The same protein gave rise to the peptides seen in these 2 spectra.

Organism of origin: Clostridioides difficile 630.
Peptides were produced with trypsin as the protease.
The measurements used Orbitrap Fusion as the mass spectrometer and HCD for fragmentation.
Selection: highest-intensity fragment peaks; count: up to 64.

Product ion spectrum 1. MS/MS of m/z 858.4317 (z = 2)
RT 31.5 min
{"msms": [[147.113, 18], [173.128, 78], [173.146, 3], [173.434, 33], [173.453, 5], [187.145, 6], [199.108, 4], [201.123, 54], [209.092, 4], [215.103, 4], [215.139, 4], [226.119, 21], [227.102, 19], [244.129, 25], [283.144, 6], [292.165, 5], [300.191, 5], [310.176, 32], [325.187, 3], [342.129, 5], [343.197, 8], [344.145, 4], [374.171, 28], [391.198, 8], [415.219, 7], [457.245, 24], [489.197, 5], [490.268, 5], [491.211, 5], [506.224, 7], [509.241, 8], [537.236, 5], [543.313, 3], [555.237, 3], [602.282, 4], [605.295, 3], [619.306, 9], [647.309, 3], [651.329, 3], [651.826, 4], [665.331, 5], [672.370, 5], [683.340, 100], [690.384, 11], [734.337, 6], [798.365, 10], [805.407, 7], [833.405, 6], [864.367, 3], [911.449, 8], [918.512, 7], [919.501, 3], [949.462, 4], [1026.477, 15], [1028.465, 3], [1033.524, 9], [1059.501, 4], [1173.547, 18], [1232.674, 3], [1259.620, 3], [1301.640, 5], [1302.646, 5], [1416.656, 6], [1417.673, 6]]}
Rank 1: SIVDKFDIDPEFYK 0.99
Fragment assignments: 147.113 is y1, 310.176 is y2, 457.245 is y3, 683.340 is y5, 798.365 is y6, 911.449 is y7, 1026.477 is y8, 1173.547 is y9, 1301.640 is y10, 651.329 is y10^2, 1416.656 is y11, 201.123 is b2, 300.191 is b3, 415.219 is b4, 543.313 is b5, 690.384 is b6, 805.407 is b7, 1033.524 is b9, 1259.620 is b11, 292.165 is y2-18, 665.331 is y5-18, 672.370 is b6-18, 173.128 is a2, 199.108 is int. PE-28, 209.092 is int. PE-18, 215.103 is int. VD, 227.102 is int. PE, 244.129 is int. DK, 342.129 is int. DPE, 343.197 is int. VDK, 344.145 is int. DID, 374.171 is int. PEF, 391.198 is int. DKF, 489.197 is int. DPEF, 490.268 is int. VDKF, 491.211 is int. FDID, 506.224 is int. DKFD, 537.236 is int. PEFY, 651.826 is y10^2 M+1, 1302.646 is y10 M+1

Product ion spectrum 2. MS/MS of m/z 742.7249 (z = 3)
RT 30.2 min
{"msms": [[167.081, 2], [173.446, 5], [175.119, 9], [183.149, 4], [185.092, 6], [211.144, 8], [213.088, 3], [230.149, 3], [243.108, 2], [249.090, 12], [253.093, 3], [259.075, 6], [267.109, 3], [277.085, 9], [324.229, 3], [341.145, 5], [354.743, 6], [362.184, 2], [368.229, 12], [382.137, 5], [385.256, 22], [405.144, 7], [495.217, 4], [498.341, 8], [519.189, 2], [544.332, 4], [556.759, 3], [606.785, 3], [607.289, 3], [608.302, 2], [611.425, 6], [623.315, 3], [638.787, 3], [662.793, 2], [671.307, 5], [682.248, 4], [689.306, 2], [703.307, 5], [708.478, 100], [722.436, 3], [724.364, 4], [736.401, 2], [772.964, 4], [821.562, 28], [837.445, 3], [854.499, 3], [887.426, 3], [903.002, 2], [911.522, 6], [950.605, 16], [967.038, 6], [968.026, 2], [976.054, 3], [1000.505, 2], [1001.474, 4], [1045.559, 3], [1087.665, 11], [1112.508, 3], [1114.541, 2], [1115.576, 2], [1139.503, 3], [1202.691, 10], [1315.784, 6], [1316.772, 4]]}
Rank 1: M[Oxidation]EQNYTKIDHELPLIPLR 0.99
Fragment assignments: 175.119 is y1, 385.256 is y3, 498.341 is y4, 611.425 is y5, 708.478 is y6, 354.743 is y6^2, 821.562 is y7, 950.605 is y8, 1087.665 is y9, 544.332 is y9^2, 1202.691 is y10, 1315.784 is y11, 722.436 is y12^2, 772.964 is y13^2, 854.499 is y14^2, 911.522 is y15^2, 277.085 is b2, 405.144 is b3, 519.189 is b4, 682.248 is b5, 1139.503 is b9, 638.787 is b10^2, 703.307 is b11^2, 368.229 is y3-17, 903.002 is y15-17^2, 967.038 is y16-17^2, 213.088 is b2-64, 259.075 is b2-18, 341.145 is b3-64, 249.090 is a2, 183.149 is int. LP-28, 211.144 is int. LP, 230.149 is int. TK, 243.108 is int. QN, 253.093 is int. DH, 267.109 is int. HE, 324.229 is int. LPL, 382.137 is int. DHE, 495.217 is int. IDHE

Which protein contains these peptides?
Lon protease (lon, Q180E4).

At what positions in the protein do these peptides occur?
MEQNYTKIDHELPLIPLR (1-18), SIVDKFDIDPEFYK (654-667).

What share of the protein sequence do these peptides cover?
32 of 787 residues covered (4%).